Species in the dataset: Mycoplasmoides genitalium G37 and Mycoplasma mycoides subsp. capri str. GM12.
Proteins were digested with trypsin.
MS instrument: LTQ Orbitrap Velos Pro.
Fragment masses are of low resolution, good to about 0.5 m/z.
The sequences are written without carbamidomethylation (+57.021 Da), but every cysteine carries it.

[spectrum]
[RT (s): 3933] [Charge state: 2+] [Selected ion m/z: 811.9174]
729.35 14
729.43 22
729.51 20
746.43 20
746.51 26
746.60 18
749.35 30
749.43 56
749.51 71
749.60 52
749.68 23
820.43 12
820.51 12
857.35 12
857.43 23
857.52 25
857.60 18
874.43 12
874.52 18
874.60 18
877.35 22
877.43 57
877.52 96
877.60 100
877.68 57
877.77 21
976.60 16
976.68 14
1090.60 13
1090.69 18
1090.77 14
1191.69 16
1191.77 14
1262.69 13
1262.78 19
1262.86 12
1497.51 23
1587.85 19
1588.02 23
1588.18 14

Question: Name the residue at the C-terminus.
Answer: Arginine (R)

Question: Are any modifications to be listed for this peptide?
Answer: No, none.

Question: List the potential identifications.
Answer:
  FNVATNVGAPQVSYR [confident, 99%]

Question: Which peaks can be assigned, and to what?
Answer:
| m/z | ion |
|---|---|
| 749.51 | y6 |
| 820.51 | y7 |
| 877.60 | y8 |
| 976.60 | y9 |
| 1090.69 | y10 |
| 1191.69 | y11 |
| 1262.78 | y12 |
| 746.51 | b7 |
| 874.52 | b9 |
| 729.43 | b7-NH3 |
| 857.52 | b9-NH3 |

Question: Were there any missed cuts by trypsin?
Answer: There are none.

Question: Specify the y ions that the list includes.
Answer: y6, y7, y8, y9, y10, y11 and y12.

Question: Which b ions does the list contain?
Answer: b7 and b9.